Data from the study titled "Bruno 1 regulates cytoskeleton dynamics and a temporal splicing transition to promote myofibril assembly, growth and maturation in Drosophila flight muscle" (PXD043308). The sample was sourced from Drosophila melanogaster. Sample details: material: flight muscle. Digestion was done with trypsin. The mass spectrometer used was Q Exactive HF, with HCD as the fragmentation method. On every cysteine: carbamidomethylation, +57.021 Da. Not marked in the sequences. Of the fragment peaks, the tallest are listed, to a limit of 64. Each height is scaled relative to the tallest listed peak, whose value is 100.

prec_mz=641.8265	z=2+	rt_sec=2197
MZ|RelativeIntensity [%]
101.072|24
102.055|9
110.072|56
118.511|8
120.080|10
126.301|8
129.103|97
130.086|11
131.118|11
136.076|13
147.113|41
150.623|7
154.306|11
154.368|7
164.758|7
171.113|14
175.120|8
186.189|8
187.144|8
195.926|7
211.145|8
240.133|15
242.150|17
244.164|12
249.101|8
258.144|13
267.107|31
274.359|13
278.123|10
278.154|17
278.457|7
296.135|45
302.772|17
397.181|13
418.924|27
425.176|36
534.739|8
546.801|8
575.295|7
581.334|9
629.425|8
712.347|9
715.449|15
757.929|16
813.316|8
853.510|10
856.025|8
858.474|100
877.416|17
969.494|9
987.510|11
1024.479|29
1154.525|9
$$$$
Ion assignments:
147.113 y1
278.154 y2
858.474 y8
987.510 y9
296.135 b3
425.176 b4
397.181 b8^2+
129.103 y1-H2O
130.086 y1-NH3
969.494 y9-H2O
278.123 b3-H2O
102.055 immonium E
110.072 immonium H
Proposed peptide: ASHEPPSSLVMK, probability 90%
Modifications: none
Chemical formula: C55H91N15O18S
Error: -0.2 ppm
Explained intensity: 49%
Cleavages seen: 5 of 11
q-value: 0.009
Protein: Lamin Dm0 (Lam, P08928)
Protein positions: 538-549
Protein's organism: Drosophila melanogaster
Residues the ladder does not order: A1-H3, P5-S8, L9-V10